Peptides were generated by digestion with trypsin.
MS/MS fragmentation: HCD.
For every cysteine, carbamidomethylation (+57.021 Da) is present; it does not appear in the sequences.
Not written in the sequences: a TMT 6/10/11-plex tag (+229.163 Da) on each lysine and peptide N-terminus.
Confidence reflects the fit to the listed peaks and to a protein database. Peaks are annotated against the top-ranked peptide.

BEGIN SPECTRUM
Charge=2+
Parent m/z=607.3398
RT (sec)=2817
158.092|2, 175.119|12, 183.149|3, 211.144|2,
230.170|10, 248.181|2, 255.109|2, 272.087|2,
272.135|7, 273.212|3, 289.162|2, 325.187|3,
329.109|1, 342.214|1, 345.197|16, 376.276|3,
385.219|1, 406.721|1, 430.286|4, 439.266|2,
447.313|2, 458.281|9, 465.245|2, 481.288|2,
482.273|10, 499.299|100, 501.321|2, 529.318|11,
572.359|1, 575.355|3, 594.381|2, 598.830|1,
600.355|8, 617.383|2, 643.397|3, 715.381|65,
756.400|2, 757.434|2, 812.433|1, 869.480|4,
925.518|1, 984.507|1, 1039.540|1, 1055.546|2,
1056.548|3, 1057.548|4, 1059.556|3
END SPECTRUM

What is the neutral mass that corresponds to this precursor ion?
The value is 1212.665 Da, the product of (m/z − 1.00728) and 2.

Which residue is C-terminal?
Arginine, written R.

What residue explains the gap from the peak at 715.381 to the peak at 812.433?
The spacing of 97.052 matches proline (P), whose residue mass is 97.053.

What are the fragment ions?
499.299 y4; 715.381 b5; 345.197 b1; 175.119 y1; 529.318 b3; 482.273 y4-NH3; 230.170 tag ion; 458.281 b2; 600.355 b4; 272.135 y2-NH3; 869.480 y8; 430.286 a2; 325.187 int PLN; 183.149 int PL-CO; 211.144 int PL; 481.288 y4-H2O; 756.400 y7; 501.321 a3; 158.092 y1-NH3; 289.162 y2; 925.518 b7; 598.830 parent-NH3++; 572.359 a4; 812.433 b6; 385.219 y3-NH3

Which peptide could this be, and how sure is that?
DLAADPLNR
Estimated confidence: 0.99

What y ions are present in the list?
y1, y2, y4, y7 and y8.

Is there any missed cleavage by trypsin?
No missed cleavages.

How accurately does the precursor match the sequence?
Referenced to the computed m/z of 607.3405, the error is -1.2 ppm.